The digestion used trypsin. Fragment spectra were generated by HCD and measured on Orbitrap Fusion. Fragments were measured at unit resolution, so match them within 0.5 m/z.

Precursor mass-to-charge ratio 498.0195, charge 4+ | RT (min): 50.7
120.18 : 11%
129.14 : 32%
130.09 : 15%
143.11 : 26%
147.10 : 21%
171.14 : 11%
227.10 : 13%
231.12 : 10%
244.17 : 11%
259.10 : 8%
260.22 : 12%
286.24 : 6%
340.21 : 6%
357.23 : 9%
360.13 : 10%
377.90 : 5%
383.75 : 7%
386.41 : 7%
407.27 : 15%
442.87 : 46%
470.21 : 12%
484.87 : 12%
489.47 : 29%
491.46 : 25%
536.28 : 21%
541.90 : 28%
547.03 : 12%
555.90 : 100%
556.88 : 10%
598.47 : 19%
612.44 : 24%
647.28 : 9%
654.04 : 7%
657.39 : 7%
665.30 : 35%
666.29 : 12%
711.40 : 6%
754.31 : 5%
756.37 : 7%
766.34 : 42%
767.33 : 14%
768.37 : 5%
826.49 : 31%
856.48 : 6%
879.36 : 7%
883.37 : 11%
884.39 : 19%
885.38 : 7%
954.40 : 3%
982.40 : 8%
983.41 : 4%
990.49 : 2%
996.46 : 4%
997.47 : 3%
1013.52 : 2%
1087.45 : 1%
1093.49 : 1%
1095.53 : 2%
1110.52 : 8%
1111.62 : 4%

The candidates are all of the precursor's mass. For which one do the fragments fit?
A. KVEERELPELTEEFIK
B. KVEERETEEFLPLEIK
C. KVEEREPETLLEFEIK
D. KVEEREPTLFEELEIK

Selected: A, KVEERELPELTEEFIK.

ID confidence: very high, 99%
Fragment matches: imm(F) 120.18, y1-H2O 129.14, y1 147.10, y2 260.22, b3-NH3 340.21, b3 357.23, y6(2+) 383.75, b6(2+) 386.41, y3 407.27, b7(2+) 442.87, b8(2+) 491.46, y4 536.28, b9(2+) 555.90, b10(2+) 612.44, y5-H2O 647.28, b11-H2O(2+) 654.04, y5 665.30, y5 13C 666.29, b6-NH3 754.31, y6 766.34, y6 13C 767.33, y7 879.36, b7 884.39, b7 13C 885.38, b9-NH3 1093.49, b9 1110.52, b9 13C 1111.62